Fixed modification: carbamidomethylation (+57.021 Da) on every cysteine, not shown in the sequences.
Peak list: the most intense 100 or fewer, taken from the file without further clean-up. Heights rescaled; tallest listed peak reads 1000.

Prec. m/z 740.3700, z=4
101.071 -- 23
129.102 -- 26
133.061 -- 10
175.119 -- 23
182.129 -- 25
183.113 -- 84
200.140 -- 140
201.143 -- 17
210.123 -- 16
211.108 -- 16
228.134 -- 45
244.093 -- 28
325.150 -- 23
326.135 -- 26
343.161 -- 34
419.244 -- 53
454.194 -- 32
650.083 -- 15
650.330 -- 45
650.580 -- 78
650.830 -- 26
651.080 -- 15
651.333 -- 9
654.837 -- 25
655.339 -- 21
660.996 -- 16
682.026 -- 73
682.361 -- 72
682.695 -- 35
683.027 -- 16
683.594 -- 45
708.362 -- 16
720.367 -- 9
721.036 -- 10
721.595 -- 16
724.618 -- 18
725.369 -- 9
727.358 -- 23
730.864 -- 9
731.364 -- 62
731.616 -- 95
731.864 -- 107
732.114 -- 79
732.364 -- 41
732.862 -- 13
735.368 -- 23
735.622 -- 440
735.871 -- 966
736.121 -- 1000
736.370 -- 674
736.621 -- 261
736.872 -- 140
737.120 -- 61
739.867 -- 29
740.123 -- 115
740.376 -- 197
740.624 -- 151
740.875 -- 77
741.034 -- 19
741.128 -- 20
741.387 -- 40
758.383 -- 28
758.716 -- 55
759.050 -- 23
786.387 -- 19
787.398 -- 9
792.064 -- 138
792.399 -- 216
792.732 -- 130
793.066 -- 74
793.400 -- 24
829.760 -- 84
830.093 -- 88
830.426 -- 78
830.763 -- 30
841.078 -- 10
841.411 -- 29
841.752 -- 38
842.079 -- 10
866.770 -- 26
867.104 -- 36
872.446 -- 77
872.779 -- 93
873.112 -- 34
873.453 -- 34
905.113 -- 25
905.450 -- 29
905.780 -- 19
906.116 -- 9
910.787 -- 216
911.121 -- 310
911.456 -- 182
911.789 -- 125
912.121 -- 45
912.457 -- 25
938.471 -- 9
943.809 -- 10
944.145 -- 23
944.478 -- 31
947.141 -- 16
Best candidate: QVDQLTNDKARVEVERDN[+0.9840]LAEDIMR
Posterior probability: 0.65
Alternative assignments: QVDQLTN[+0.9840]DKARVEVERDNLAEDIMR, 0.15; QVDQ[+0.9840]LTNDKARVEVERDNLAEDIMR, 0.10
Localization is not certain.
Source protein: Vimentin (VIM, P08670); Protein positions: 160-184; Observed mass: 2957.451 Da
Assigned peaks, taking the likeliest candidate: 101.07 [a1], 175.12 [y1], 200.14 [a2], 201.14 [a2 13C], 210.12 [y3^2+], 211.11 [b2-NH3], 228.13 [b2], 244.09 [internal DQ], 325.15 [b3-H2O], 326.14 [b3-NH3], 343.16 [b3], 419.24 [y3], 454.19 [b4-NH3], 654.84 [y22^4+], 683.59 [y23^4+], 731.36 [y12^2+], 731.86 [y12^2+ 13C], 732.36 [y12^2+ 13C2], 732.86 [y12^2+ 13C3], 735.87 [prec-H2O^4+], 736.12 [prec-NH3^4+], 736.37 [prec-NH3^4+ 13C], 736.62 [prec-NH3^4+ 13C2], 736.87 [prec-NH3^4+ 13C3], 740.38 [prec^4+], 740.62 [prec^4+ 13C], 740.88 [prec^4+ 13C2], 741.13 [prec^4+ 13C3], 758.72 [y19^3+], 759.05 [y19^3+ 13C], 944.15 [y24^3+], 944.48 [y24^3+ 13C]

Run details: Species of origin: Homo sapiens. Sample details: strain: K562; material: nuclear fraction; extract: total protein; method: nanoLC-MS/MS Q Exactive Plus, data-dependent. The digest was prepared with trypsin. Fragmentation was carried out by HCD.